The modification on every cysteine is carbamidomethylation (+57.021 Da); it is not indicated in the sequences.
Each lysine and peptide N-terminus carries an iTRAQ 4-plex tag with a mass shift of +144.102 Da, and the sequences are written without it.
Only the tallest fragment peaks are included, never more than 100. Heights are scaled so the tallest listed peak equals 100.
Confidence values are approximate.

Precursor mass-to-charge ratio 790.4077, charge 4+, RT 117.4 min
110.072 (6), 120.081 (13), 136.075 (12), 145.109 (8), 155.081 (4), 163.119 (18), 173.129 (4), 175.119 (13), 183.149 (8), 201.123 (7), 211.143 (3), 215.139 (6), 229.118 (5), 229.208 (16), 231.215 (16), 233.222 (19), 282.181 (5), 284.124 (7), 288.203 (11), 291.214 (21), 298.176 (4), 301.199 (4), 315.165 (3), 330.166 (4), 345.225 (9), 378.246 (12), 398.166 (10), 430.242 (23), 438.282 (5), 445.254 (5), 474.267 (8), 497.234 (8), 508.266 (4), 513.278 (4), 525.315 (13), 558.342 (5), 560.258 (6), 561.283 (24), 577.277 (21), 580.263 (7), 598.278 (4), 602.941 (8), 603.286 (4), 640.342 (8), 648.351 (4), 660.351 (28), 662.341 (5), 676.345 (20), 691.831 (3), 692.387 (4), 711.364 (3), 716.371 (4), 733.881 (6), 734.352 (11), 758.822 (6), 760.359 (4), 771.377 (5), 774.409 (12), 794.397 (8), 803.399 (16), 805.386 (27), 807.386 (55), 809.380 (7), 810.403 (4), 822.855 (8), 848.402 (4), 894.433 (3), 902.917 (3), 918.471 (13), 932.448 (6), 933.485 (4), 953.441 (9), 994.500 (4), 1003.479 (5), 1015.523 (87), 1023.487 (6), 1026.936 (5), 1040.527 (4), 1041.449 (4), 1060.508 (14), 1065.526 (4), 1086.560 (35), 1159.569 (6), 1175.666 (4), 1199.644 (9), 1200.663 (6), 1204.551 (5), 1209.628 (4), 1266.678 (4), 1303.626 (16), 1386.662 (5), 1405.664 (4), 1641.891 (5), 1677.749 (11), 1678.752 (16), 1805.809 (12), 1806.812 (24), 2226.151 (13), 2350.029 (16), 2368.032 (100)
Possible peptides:
1. GVEM(+15.99)VMPGENVTITVELIAPIAMEEGLR (about even, 55%)
2. GVEMVM(+15.99)PGENVTITVELIAPIAMEEGLR (less likely, 35%)
These differ only in where the modification sits.
Observed mass: 3157.602 Da
Peaks accounted for (top candidate):
145.109  intact tag
175.119  y1
282.181  internal IAP
284.124  internal PGE
288.203  y2
301.199  b2
315.165  internal NVT
330.166  internal TVE
345.225  y3
398.166  internal PGEN
430.242  b3
474.267  y4
497.234  internal PGENV
508.266  y9++
513.278  b4-CH4SO
577.277  b4
648.351  y12-NH3++
676.345  b5
734.352  y6
774.409  precursor-CH4SO++++
805.386  y7
807.386  b6
918.471  y8
1015.523  y9
1086.560  y10
1199.644  y11
1204.551  b10
1303.626  b11
1386.662  b12-H2O
1641.891  y15

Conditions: The sample material stems from Neisseria gonorrhoeae. Recorded for this sample: material: cells; medium: GC agar; time: 20 h growth; extract: whole-cell lysate, tryptic peptides; itraq channels: reference strain ATCC 49226 (114) and three cephalosporin-resistant clinical isolates (115, 116, 117). Digestion enzyme: trypsin. Acquisition was done on Q Exactive.